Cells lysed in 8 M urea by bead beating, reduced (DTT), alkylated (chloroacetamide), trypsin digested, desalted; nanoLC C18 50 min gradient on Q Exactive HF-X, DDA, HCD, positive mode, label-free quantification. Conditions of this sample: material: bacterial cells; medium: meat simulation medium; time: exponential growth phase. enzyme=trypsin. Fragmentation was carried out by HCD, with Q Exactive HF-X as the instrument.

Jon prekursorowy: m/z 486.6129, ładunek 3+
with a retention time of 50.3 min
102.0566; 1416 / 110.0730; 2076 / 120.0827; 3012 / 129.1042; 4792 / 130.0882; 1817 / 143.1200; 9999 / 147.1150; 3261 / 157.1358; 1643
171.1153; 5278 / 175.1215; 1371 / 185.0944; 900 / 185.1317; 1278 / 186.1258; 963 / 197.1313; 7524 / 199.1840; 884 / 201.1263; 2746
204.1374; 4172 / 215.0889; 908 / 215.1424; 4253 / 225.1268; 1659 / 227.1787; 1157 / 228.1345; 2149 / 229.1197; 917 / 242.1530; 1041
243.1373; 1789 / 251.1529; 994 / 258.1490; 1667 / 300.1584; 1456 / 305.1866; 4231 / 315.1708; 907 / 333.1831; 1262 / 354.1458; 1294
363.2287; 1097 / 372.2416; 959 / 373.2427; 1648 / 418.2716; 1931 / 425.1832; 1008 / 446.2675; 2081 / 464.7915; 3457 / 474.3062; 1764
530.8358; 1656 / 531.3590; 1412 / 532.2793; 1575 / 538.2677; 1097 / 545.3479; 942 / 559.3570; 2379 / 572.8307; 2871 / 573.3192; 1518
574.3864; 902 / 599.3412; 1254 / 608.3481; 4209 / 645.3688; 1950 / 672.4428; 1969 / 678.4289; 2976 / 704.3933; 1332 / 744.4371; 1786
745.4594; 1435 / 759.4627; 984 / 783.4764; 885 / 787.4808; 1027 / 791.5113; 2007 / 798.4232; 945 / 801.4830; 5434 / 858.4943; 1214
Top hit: ELASEHIFLITGK
Match confidence: 99%
Modified residues: none
Chemical formula: C67H108N16O20
Precursor mass error: +16.6 ppm
Share of listed intensity explained: 43%
Bond coverage: 10 of 12
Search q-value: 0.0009
Neutral mass: 1456.817 Da
Ions assigned:
mz,ion
102.0566,a1
110.0730,Imm-H
120.0827,Imm-F
129.1042,y1-H2O
130.0882,y1-NH3
147.1150,y1
186.1258,y2-H2O
201.1263,y4-NH3^2+
204.1374,y2
215.1424,a2
225.1268,b2-H2O
243.1373,b2
305.1866,y3
354.1458,int(SEH)
418.2716,y4
425.1832,int(ASEH)
464.7915,y8^2+
531.3590,y5
572.8307,y10^2+
599.3412,y11-H2O^2+
608.3481,y11^2+
678.4289,y6
791.5113,y7